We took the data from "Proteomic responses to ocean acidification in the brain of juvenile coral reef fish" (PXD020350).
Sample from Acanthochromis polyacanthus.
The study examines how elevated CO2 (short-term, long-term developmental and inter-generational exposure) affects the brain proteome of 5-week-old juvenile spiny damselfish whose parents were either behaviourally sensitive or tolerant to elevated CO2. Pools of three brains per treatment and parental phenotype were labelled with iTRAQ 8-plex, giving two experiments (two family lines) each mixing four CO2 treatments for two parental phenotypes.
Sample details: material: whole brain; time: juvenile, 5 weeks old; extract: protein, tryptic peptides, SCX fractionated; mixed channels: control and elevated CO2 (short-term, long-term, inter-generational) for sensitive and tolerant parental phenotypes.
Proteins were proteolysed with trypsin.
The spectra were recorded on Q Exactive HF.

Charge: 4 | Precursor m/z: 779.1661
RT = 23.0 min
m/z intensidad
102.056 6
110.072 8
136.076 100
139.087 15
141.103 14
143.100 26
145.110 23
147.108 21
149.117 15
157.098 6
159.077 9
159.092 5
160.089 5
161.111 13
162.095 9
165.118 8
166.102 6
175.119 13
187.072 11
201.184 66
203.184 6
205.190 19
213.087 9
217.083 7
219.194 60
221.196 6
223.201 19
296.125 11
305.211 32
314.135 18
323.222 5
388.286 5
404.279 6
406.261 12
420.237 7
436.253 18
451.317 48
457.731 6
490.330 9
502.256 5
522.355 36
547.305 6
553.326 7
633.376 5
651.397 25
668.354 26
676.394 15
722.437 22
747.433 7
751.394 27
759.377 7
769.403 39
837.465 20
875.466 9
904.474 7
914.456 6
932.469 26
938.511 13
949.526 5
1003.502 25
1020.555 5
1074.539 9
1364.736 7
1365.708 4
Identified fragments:
m/z 102.06: immonium E
m/z 136.08: immonium Y
m/z 159.08: GE-CO internal
m/z 187.07: GE internal
m/z 213.09: PD internal
m/z 217.08: DT internal
m/z 296.13: PDT-H2O internal
m/z 305.21: intact tag
m/z 314.14: PDT internal
m/z 406.26: b1
m/z 451.32: y1
m/z 490.33: GK[iTRAQ8plex] internal
m/z 522.36: y2
m/z 553.33: b2
m/z 651.40: y3
m/z 668.35: b3
m/z 676.39: GEGK[iTRAQ8plex] internal
m/z 722.44: y4
m/z 751.39: b4-H2O
m/z 769.40: b4
m/z 837.47: y5
m/z 875.47: b11^2
m/z 904.47: a5
m/z 914.46: b5-H2O
m/z 932.47: b5
m/z 938.51: y6
m/z 1003.50: b6
m/z 1020.56: y14^2
m/z 1074.54: b7
m/z 1364.74: y10
Ranking:
* [iTRAQ8plex]-TFDTYAAGEGK[iTRAQ8plex]PDTLTN[Deamidated]AEAK[iTRAQ8plex] | 99%
Elemental formula: C116[13C]21H217N32[15N]3O46; Theoretical neutral mass: 3112.6333 Da; Intensity explained: 57%; Backbone bonds with an ion: 14 of 20; Protein match: S100 calcium binding protein P (A0A3Q1F9M8); Location: 14-34; Residues whose order the peaks leave open: G8-K11, P12-L15